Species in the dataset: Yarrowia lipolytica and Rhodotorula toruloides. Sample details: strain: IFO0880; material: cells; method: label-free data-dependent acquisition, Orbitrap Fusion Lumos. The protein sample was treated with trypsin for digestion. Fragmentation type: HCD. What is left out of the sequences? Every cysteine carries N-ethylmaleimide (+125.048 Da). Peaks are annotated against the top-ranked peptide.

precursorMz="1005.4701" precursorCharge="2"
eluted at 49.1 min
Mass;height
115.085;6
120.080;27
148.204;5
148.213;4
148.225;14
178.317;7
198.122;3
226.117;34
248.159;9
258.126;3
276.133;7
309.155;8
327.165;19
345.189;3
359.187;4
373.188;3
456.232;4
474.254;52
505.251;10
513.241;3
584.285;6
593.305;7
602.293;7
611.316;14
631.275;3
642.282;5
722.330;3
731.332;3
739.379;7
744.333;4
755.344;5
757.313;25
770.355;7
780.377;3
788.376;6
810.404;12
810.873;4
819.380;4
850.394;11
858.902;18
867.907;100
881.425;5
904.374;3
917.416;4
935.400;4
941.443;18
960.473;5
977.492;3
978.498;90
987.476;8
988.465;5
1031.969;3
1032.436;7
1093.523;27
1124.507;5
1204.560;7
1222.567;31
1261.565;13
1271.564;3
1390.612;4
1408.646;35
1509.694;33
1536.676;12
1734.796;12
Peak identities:
248.159,y2 +TK
474.254,y4 +PE
611.316,y5 +H
739.379,y6 +Q
810.404,y7 +A
978.498,y9 +PA
1093.523,y10 +D
1222.567,y11 +E
1408.646,y12 +W
1509.694,y13 +T
755.344,y13++
819.380,y14++ +Q
1734.796,y15 +P
867.907,y15++
941.443,y16++ +F
276.133,b3 +GAF
373.188,b4 +P
602.293,b6 +QT
788.376,b7 +W
917.416,b8 +E
1032.436,b9 +D
1271.564,b12 +PAA
1536.676,b14 +QH
359.187,y3-H2O
593.305,y5-H2O
1204.560,y11-H2O
810.873,y14-NH3++
858.902,y15-H2O++
258.126,b3-H2O
584.285,b6-H2O
770.355,b7-H2O
345.189,a4
198.122,internal-PQ-CO
226.117,internal-PQ
309.155,internal-PQT-H2O
327.165,internal-PQT
505.251,internal-PAAQH
513.241,internal-PQTW
757.313,internal-PQTWED
120.080,imm F
Peptide matches:
#1 GAFPQTWEDPAAQHPETK - 99%
Molecular formula: C90H128N24O29
Calculated mass: 2008.9279 Da
Precursor error: -1.1 ppm
Intensity explained: 84%
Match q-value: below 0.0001
Measured neutral mass: 2008.926 Da
Residues the ladder does not order: G1-A2, P10-A11, P15-E16, T17-K18